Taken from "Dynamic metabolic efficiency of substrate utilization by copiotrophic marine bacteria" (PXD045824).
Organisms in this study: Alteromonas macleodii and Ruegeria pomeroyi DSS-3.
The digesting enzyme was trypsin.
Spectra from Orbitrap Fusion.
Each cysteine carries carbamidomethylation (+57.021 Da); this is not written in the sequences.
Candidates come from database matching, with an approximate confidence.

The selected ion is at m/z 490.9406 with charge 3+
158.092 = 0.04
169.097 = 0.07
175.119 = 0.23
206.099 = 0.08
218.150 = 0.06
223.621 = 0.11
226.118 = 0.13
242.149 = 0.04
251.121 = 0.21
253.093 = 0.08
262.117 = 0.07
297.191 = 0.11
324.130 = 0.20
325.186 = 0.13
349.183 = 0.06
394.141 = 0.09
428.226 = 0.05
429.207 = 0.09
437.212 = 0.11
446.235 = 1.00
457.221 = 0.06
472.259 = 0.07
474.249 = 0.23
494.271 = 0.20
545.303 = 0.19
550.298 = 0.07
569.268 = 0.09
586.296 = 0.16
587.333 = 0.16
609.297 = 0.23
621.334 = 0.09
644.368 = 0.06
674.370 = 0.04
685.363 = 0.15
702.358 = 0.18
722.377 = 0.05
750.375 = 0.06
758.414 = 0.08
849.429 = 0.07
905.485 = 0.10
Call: AGIPAGVFNVVPSSR
Confidence: 0.99
Other contenders: none in contention
PTMs: none; Calculated monoisotopic mass: 1469.7991 Da; Precursor error: +0.6 ppm; Source protein: Succinate-semialdehyde dehydrogenase (gabD-2, Q5LN84); Species: Ruegeria pomeroyi
Peak identities: 175.119 [y1+ +R] | 349.183 [y3+ +SS] | 446.235 [y4+ +P] | 223.621 [y4++] | 545.303 [y5+ +V] | 644.368 [y6+ +V] | 758.414 [y7+ +N] | 905.485 [y8+ +F] | 242.149 [b3+ +AGI] | 158.092 [y1-NH3+] | 428.226 [y4-H2O+] | 429.207 [y4-NH3+] | 494.271 [y9-NH3++] | 169.097 [int PA] | 226.118 [int PAG] | 262.117 [int FN] | 325.186 [int PAGV] | 586.296 [int PAGVFN]
Probably mixed in: DHAIIAEIDGYVR, charge 3, m/z 491.26; its peaks: 253.093 [b2+] | 324.130 [b3+] | 437.212 [b4+] | 550.298 [b5+] | 609.297 [y5+] | 621.334 [b6+] | 722.377 [y6+] | 750.375 [b7+]